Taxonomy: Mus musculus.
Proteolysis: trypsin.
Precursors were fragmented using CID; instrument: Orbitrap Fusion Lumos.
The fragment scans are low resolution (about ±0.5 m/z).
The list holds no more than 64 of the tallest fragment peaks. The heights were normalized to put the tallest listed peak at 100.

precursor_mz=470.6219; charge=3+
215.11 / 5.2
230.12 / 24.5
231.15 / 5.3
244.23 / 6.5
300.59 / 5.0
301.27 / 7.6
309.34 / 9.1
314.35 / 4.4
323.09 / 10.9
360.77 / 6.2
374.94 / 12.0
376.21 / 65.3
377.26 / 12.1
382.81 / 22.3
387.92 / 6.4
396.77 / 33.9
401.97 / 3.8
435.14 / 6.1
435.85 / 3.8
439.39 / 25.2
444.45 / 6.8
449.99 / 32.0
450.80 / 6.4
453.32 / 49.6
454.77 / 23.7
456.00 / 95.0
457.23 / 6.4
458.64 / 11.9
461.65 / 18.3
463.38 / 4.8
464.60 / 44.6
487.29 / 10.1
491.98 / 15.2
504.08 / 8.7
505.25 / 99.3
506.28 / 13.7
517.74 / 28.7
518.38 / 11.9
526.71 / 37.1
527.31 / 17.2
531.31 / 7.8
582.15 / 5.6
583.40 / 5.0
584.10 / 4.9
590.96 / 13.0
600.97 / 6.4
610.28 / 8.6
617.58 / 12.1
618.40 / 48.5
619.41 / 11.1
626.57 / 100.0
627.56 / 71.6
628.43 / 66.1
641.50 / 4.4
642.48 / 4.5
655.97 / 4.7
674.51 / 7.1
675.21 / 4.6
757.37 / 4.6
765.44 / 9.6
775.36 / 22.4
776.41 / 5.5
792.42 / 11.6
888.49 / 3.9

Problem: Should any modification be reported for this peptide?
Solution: Yes: a TMT 6/10/11-plex tag on the N-terminus and a TMT 6/10/11-plex tag on K8.

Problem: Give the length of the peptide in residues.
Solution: Residues: 8.

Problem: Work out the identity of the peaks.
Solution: 505.25: y2 | 376.21: y1 | 453.32: b6^2 | 618.40: y3 | 464.60: precursor-H2O^3 | 396.77: b5^2 | 517.74: b7^2 | 527.31: b3-NH3 | 506.28: y2 13C | 377.26: y1 13C | 792.42: b5 | 619.41: y3 13C | 323.09: b4^2 | 487.29: y2-H2O | 765.44: y4

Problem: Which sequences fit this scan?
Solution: (tmt)-RGTTFLEK(tmt) (confidence 95%)

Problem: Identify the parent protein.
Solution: Torsin-1A-interacting protein 1 (Tor1aip1, Q921T2), residues 401 to 408.

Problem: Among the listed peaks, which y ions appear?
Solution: y1, y2, y3 and y4.

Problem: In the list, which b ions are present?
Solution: b4, b5, b6 and b7.

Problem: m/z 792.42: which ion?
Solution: At m/z 792.42 the ion is b5, which denotes the first 5 residues (RGTTF), charge 1+.